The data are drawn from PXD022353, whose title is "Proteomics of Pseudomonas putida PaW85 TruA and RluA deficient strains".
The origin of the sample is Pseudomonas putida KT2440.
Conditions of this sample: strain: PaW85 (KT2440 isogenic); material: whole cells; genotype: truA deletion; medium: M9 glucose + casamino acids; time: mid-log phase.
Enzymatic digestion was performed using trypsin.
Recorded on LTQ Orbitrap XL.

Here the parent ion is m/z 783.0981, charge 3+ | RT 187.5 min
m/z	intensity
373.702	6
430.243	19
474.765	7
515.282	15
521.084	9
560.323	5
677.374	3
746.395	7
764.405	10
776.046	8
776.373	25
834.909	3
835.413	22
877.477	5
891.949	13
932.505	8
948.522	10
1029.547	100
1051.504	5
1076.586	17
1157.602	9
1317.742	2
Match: HLINAQSLAQLQPGAMLINTGR as its M+1 isotope - fairly confident
Modified residues: none
Explained intensity: 72%
Cleavages seen: 9 of 21
Peak identities:
373.702: b7-H2O++
430.243: b8-H2O++
474.765: b9++
515.282: y10++
560.323: y5
677.374: b6
746.395: b7-H2O
764.405: b7
877.477: b8
932.505: y9
948.522: b9
1029.547: y10
1076.586: b10
1157.602: y11
1317.742: b12